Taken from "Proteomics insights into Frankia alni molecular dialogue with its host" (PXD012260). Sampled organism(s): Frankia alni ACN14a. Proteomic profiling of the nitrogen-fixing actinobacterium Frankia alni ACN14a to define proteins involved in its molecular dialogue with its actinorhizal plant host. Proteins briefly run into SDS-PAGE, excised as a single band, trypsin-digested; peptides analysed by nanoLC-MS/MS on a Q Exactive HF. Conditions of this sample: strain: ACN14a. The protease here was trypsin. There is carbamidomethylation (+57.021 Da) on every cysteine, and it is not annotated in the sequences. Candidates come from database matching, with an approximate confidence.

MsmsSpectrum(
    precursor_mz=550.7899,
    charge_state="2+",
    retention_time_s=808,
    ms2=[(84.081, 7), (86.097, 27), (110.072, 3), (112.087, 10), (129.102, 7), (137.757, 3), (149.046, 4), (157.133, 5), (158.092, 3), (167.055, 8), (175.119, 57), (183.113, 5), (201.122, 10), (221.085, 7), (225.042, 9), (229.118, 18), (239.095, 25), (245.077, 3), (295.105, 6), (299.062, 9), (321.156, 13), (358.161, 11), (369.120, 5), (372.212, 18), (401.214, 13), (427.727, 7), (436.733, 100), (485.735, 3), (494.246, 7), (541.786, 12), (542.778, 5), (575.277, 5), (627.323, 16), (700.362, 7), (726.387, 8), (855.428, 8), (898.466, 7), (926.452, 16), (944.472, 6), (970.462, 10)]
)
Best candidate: LDEVSRPER - very strong
Chemical formula: C45H77N15O17
Error: +2.8 ppm
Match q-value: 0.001
Protein: Adenylosuccinate lyase (purB, Q0RB98)
Location: 411-419
Species: Frankia alni
Precursor neutral mass: 1099.565 Da
Residues the ladder does not order: V4-R6, P7-E8
Labelled peaks: 175.12 -> y1+ +R | 401.21 -> y3+ +PE | 372.21 -> y6++ +VSR | 436.73 -> y7++ +E | 494.25 -> y8++ +D | 229.12 -> b2+ +LD | 358.16 -> b3+ +E | 700.36 -> b6+ +VSR | 926.45 -> b8+ +PE | 158.09 -> y1-NH3+ | 627.32 -> y5-NH3+ | 726.39 -> y6-NH3+ | 855.43 -> y7-NH3+ | 427.73 -> y7-H2O++ | 970.46 -> y8-NH3+ | 485.74 -> y8-NH3++ | 201.12 -> a2+ | 898.47 -> a8+ | 541.79 -> precursor-H2O++ | 245.08 -> DE internal | 86.10 -> Imm-L/I | 112.09 -> Imm-R-NH3